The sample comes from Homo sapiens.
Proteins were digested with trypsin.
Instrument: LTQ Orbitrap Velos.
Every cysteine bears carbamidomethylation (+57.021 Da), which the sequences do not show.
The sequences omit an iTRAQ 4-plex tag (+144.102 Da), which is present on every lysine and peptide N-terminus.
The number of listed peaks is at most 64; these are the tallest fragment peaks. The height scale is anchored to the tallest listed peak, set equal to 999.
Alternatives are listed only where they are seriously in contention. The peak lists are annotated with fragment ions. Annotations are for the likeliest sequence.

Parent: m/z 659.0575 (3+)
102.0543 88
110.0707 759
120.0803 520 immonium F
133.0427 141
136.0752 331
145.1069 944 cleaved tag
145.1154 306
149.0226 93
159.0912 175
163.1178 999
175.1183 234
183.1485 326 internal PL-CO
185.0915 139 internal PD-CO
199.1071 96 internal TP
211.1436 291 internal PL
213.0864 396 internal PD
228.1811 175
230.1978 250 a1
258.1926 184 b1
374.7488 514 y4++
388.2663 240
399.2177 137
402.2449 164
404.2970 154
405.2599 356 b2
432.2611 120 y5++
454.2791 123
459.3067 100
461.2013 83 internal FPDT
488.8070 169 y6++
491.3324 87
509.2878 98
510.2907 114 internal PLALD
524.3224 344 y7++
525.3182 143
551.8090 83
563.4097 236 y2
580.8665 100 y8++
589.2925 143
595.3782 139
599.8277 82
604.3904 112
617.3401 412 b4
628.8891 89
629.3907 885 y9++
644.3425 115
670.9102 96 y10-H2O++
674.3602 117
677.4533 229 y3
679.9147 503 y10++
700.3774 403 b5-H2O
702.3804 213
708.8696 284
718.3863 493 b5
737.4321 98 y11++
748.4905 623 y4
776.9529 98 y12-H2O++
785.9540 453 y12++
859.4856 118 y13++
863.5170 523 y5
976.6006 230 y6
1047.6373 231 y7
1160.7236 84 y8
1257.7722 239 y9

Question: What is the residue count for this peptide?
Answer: Residue count: 14.

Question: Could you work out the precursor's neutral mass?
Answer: Neutral mass: 1974.151 Da; formula: (m/z − 1.00728) × 3.

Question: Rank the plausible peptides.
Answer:
1. LFPDTPLALDANKK [99%]

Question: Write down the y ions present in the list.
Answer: y2, y3, y4, y5, y6, y7, y8, y9, y10, y11, y12 and y13.